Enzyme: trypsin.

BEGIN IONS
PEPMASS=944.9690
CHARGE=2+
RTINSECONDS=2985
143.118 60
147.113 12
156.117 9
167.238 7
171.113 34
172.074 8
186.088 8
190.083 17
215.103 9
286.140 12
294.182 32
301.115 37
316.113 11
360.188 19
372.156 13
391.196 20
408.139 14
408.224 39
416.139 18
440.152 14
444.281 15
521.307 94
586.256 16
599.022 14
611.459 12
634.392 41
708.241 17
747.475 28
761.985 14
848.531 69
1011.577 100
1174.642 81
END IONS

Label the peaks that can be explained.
{"147.113": "y1 +K", "294.182": "y2 +F", "408.224": "y3 +N", "521.307": "y4 +L", "634.392": "y5 +I", "747.475": "y6 +L", "848.531": "y7 +T", "1011.577": "y8 +Y", "1174.642": "y9 +Y", "171.113": "b2 +AV", "286.140": "b3 +D", "391.196": "y3-NH3", "143.118": "a2", "186.088": "GQ internal", "215.103": "VD internal", "301.115": "DGQ internal", "408.139": "DEY internal", "416.139": "DGQD internal"}

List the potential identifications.
  AVDGQDEYYTLILNFK: firm

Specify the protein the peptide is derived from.
Chaperone protein dnaJ A6, chloroplastic (DJA6, Q9SJZ7), residues 191 to 206; number of other genes with the same peptide: 1.